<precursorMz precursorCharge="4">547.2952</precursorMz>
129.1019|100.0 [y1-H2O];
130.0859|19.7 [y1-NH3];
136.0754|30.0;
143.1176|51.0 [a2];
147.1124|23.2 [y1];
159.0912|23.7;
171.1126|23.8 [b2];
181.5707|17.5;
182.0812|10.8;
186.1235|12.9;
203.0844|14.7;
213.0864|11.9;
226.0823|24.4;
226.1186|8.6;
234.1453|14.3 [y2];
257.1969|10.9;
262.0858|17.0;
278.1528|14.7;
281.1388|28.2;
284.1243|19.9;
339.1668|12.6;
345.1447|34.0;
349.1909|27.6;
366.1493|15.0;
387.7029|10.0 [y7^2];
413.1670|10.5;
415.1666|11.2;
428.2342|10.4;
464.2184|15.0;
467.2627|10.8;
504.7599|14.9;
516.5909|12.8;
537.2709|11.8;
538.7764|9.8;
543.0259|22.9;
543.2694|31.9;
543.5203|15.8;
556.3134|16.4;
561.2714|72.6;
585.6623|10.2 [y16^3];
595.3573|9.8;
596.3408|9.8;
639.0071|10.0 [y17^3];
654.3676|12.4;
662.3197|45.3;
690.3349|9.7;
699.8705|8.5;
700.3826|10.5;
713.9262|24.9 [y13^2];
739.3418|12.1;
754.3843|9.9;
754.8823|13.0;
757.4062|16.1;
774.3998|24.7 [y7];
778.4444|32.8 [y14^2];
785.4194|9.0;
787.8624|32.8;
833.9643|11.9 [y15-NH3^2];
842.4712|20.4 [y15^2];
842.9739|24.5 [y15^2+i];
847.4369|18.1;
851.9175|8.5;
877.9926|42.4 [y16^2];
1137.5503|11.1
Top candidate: AVTC(cam)AQEGVIRVKPQVSESK
Confidence: 90%
Also possible: none
Modifications: carbamidomethylation on C4
Monoisotopic mass: 2185.1525 Da
Precursor mass error: -0.4 ppm
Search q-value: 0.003
Observed mass: 2185.152 Da
Termini: one end was not made by the enzyme
Order taken from the database: A1-V2, G8-K13, P14-E18

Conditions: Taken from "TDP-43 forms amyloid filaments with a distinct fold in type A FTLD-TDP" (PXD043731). Sample: Homo sapiens. Enzyme: chymotrypsin. Run on Orbitrap Eclipse, fragmented with HCD.